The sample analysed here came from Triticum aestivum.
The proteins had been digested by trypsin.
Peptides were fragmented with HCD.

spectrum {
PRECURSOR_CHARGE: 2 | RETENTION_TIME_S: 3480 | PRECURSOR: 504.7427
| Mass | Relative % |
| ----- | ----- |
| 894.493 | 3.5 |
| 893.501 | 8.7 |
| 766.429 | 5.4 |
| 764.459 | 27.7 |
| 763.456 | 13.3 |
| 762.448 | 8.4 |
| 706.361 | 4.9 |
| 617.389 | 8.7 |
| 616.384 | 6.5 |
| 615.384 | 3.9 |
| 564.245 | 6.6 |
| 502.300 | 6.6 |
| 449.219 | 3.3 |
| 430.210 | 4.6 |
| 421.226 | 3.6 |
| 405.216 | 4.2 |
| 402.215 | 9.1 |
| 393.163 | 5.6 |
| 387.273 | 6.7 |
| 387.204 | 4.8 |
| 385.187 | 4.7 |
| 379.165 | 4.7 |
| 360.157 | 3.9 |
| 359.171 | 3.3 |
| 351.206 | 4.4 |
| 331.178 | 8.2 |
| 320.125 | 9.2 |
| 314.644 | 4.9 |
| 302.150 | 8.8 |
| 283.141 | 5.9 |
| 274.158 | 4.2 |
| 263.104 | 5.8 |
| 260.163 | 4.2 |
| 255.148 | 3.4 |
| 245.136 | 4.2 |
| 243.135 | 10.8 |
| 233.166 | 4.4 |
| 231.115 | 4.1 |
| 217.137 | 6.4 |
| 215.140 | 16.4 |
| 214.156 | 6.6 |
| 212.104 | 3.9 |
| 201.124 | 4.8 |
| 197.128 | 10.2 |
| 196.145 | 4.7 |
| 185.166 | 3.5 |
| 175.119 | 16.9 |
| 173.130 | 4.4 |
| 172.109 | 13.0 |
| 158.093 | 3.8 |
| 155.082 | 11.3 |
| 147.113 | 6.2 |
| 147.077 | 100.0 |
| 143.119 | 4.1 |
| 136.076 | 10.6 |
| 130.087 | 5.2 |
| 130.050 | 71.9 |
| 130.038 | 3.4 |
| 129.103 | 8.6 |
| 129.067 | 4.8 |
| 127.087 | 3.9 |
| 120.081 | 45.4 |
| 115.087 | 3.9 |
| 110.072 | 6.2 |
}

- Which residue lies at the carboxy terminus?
  Glutamine (Q)

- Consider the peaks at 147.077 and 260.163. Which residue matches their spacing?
  Peak-to-peak difference 113.086; matches leucine or isoleucine (L/I), residue mass 113.084.

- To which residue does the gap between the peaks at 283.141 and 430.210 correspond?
  The observed gap, 147.069, agrees with the residue mass of phenylalanine (F), 147.068.

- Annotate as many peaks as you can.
  y1 (147.077) | y2 (260.163) | b2 (129.067) | b4 (283.141) | b5 (430.210) | y1-NH3 (130.050) | y2-NH3 (243.135) | a4 (255.148) | a5 (402.215) | internal-GPG (212.104) | internal-PGF (302.150) | internal-FDG (320.125) | internal-GPGF (359.171) | internal-PGFF (449.219) | internal-PGFFD (564.245) | imm. F (120.081)

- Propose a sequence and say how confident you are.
  AGPGFFDGLQ
Assignment confidence: 99%

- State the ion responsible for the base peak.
  At m/z 147.077 the ion is y1, which denotes the last residue (Q), charge 1+.